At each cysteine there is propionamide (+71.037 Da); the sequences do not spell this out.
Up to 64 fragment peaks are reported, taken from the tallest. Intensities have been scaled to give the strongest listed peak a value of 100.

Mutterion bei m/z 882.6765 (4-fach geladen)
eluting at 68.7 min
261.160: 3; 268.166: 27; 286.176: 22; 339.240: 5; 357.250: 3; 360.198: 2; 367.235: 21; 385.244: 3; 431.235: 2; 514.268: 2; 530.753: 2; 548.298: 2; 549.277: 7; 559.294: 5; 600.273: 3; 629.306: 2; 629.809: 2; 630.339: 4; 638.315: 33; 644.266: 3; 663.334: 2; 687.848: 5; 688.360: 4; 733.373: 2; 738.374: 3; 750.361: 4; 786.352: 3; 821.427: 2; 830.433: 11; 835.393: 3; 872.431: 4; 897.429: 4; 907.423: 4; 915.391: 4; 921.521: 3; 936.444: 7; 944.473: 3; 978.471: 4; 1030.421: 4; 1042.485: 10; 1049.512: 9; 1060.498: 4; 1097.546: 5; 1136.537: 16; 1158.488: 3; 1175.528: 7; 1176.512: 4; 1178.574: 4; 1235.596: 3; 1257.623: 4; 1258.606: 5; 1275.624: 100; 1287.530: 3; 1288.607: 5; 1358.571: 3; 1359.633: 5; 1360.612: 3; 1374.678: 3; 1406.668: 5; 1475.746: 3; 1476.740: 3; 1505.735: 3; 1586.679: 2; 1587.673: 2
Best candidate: ESPRPLQLPGAEGPAISDGEEGGGEPGAGGGAAGAAGAGR
Probability: 60%
Measured neutral mass: 3526.677 Da
Assigned peaks: y4 at 360.198, y5 at 431.235, y15 2+ at 549.277, y7 at 559.294, y8 at 630.339, y12 at 872.431, b8 at 921.521, y15 at 1097.546, y33 2+ at 1360.612

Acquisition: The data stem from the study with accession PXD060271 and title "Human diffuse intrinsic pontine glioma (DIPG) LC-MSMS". Organism(s): Homo sapiens. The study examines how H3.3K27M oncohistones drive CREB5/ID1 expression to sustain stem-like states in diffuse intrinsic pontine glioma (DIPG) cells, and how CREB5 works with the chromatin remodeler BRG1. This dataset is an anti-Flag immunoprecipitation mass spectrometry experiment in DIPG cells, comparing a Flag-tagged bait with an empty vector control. The peptides result from digestion with trypsin. For these measurements the instrument was Q Exactive HF and fragmentation was done by HCD.